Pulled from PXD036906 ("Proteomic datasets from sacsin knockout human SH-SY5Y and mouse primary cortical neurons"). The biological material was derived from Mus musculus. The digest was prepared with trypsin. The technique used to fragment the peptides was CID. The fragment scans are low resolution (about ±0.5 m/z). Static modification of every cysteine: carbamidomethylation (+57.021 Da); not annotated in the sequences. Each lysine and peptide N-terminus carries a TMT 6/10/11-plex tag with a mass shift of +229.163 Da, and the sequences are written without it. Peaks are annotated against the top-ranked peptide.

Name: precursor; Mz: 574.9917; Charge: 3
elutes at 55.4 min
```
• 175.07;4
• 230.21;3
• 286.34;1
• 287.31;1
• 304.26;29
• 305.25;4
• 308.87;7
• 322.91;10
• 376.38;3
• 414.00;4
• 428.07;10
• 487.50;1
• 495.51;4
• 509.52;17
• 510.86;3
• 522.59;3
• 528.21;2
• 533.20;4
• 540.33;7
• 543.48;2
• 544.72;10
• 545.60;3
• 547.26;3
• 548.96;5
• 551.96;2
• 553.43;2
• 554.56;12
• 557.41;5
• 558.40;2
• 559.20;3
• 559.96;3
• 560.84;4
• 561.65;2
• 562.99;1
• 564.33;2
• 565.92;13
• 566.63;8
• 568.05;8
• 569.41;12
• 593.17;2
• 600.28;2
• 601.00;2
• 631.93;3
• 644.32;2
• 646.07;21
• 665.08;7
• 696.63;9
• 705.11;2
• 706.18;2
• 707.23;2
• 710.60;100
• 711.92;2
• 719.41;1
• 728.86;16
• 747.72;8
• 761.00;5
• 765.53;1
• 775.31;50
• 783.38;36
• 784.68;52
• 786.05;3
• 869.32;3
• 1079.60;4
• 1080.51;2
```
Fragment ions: 175.07 -> y1 +R; 304.26 -> y2 +E; 593.17 -> y4 +CE; 706.18 -> y5 +I; 869.32 -> y6 +Y; 1079.60 -> y8 +PL; 540.33 -> y8^2; 644.32 -> b2 +GK; 322.91 -> b2^2; 428.07 -> b4^2 +PL; 509.52 -> b5^2 +Y; 565.92 -> b6^2 +I; 646.07 -> b7^2 +C; 710.60 -> b8^2 +E; 775.31 -> b9^2 +E; 569.41 -> precursor-H2O^3; 1080.51 -> y8 M+1
Likeliest peptide: GKPLYICEER - 99%
PTMs: only the fixed ones | Precursor error: -0.4 ppm | Share of listed intensity explained: 52% | Protein: E3 ubiquitin-protein ligase UBR3 (Ubr3, Q5U430) | Position in protein: 1853-1862